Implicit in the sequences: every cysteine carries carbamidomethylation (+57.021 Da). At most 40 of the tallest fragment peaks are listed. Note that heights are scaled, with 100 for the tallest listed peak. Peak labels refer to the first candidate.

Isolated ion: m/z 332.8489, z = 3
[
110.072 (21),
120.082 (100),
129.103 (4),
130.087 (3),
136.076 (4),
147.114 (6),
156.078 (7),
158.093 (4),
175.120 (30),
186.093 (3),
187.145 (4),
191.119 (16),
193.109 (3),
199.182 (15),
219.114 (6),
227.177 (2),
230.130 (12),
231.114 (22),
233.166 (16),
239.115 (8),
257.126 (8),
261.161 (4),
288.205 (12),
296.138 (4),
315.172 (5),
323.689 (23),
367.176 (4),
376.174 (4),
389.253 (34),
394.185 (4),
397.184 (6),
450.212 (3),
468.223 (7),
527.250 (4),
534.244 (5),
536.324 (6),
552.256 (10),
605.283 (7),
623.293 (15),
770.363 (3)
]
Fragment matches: imm(H) 110.07 | imm(F) 120.08 | y1 156.08 | int. FA-CO 191.12 | a2 199.18 | int. FA 219.11 | b2 227.18 | int. LF-CO 233.17 | y2-H2O 239.12 | y2 257.13 | int. LF 261.16 | int. GTH 296.14 | int. AGTH 367.18 | y3-H2O 376.17 | y3 394.19 | int. GTHT 397.18 | y5-H2O 534.24 | y5 552.26 | y6-H2O 605.28 | y6 623.29 | y7 770.36
Top candidate: ILFAGTHTH [firm, 99%]
Chemical formula: C46H69N13O12
Error: +6.0 ppm
Source protein: Chymotrypsin inhibitor CI-8A (Q967V9)
Protein positions: 387-395
Taxon: Bombyx mori
Observed mass: 995.525 Da

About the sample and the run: The analysed material came from Bombyx mori. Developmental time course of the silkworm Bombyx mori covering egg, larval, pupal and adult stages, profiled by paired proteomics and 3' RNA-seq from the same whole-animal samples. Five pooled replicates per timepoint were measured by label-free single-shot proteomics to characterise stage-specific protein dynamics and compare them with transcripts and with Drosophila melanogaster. Digested with trypsin. MS2 spectra: HCD, acquired on Orbitrap Exploris 480.